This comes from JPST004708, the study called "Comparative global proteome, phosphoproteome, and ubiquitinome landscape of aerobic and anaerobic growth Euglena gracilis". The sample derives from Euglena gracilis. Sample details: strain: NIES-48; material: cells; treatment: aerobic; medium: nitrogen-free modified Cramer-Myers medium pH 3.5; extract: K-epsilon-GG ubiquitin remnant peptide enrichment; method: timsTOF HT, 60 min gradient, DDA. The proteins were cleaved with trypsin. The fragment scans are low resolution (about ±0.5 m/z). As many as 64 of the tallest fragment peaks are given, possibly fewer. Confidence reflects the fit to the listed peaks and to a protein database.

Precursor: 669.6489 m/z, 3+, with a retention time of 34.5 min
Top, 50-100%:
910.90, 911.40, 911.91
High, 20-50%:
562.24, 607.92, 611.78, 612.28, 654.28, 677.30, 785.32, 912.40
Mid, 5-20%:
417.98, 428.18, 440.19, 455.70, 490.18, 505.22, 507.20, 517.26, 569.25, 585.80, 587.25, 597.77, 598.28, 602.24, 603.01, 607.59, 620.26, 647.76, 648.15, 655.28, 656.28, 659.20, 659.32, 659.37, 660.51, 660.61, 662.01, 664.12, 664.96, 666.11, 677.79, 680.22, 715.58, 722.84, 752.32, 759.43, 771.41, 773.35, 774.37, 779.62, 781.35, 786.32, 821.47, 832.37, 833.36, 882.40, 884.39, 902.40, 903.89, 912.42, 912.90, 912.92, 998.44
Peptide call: SVGTTAHHFANVMFNSMR
Estimated confidence: confident
PTMs: none; Monoisotopic mass: 2005.9251 Da; Mass error: -0.1 ppm; Share of listed intensity explained: 44%; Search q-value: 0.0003; Neutral mass: 2005.925 Da
Ions assigned: y4 (507.20), y6 (785.32), y7 (884.39), y8 (998.44), y13++ (781.35), y15++ (882.40), y16++ (911.40), y16+++ (607.92), b6 (517.26), b10++ (505.22), b11++ (562.24), b12++ (611.78), y4-NH3 (490.18), b5-H2O (428.18), y5 or b7 (654.28), y11++ or b13++ (677.30), y16-NH3++ or y16-H2O++ (902.40), y6 isotope (786.32)